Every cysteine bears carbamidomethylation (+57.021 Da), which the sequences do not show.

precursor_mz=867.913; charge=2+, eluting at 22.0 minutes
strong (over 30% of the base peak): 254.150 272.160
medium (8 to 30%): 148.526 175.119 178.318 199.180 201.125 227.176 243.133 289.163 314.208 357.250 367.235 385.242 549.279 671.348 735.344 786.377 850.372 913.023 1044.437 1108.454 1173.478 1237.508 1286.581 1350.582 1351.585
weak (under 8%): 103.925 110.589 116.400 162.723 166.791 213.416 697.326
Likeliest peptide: ASLLLEEEDGEM[Oxidation]INR
Reliability: firm
PTMs: oxidation on M12
Molecular formula: C71H119N19O29S
Cleavages seen: 9 of 14
Neutral mass: 1733.811 Da
Order taken from the database: A1-L3, G10-E11, M12-I13
Ions assigned:
- y1, 175.119
- y2, 289.163
- y4, 549.279
- y6, 735.344
- y7, 850.372
- y9, 1108.454
- y10, 1237.508
- y11, 1350.582
- b3, 272.160
- b4, 385.242
- y6-CH4SO, 671.348
- y7-CH4SO, 786.377
- y11-CH4SO, 1286.581
- b3-H2O, 254.150
- b4-H2O, 367.235
- a4, 357.250
- internal LL-CO, 199.180
- internal SL, 201.125
- internal LL, 227.176
- internal LE, 243.133
- internal SLL, 314.208
- y11 M+1, 1351.585

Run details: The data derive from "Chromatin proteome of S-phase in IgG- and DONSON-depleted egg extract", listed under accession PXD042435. Origin (species): Xenopus laevis. Conditions of this sample: material: egg extract replicating chromatin; fraction: band 06. Digestion enzyme: trypsin. Acquisition was done on Orbitrap Fusion Lumos.